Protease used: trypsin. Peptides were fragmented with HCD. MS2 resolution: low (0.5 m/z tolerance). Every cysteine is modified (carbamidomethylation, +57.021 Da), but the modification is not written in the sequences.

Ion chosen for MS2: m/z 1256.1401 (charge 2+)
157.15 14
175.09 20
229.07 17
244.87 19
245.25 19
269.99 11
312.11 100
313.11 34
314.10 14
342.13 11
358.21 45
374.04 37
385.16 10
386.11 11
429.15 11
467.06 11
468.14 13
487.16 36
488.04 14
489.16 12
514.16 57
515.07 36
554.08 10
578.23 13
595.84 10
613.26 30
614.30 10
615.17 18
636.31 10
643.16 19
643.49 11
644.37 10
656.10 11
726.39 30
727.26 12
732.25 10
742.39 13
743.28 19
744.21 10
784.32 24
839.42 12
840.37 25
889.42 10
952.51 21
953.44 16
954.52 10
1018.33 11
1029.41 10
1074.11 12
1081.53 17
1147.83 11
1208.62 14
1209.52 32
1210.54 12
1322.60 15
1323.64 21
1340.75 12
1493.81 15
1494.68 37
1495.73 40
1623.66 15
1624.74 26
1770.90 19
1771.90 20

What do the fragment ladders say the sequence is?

Taking the precursor at m/z 1256.1401 with its charge of 2+, we get a neutral mass of 2510.266 Da.

Take water plus a proton (19.018) as the start and read the y series from the C-terminus:
y1 175.09: +156.07 = R
y2 312.11: +137.02 = H
y ion 613.26: +301.15 = a gap consistent with D + W
y ion 726.39: +113.13 = L/I
y ion 839.42: +113.03 = L/I
y ion 952.51: +113.09 = L/I
y ion 1208.62: +256.11 = a gap consistent with K/Q + K/Q
y ion 1493.81: +285.19 = a gap consistent with E + R, or V + W
Difference between MH+ and the last y ion: 1017.46 = a stretch of undetermined residues

Starting from a proton (1.007), the b series reads from the N-terminus:
b ion 157.15: +156.14 = a gap consistent with R, or G + V
b ion 269.99: +112.84 = L/I
b ion 385.16: +115.17 = D
b ion 643.16: +258.00 = a gap consistent with E + E
b ion 742.39: +99.23 = V
b ion 889.42: +147.03 = F
b ion 1018.33: +128.91 = E

Sequence with mass gaps: [gap 156.14]LD[gap 258.00]VFE[gap 285.19][gap 256.11]LLL[gap 301.15]HR. L is written for L/I.

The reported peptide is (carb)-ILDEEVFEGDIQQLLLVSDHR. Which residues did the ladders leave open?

Gap 156.14 -> (carb)-I (156.090)
Gap 258.00 -> EE (258.085)
Gap 285.19 -> GDI (285.132)
Gap 256.11 -> QQ (256.117)
Gap 301.15 -> VSD (301.127)
Peptide mass: 2510.265 Da (calculated).

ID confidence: strong
Fragment annotation: y1 = 175.09 | y2 = 312.11 | y5 = 613.26 | y6 = 726.39 | y7 = 839.42 | y8 = 952.51 | y10 = 1208.62 | y13 = 1493.81 | b1 = 157.15 | b2 = 269.99 | b3 = 385.16 | b5 = 643.16 | b6 = 742.39 | b7 = 889.42 | b8 = 1018.33 | a5 = 615.17 | y4 or b4 = 514.16 | y5 13C = 614.30 | y6 13C = 727.26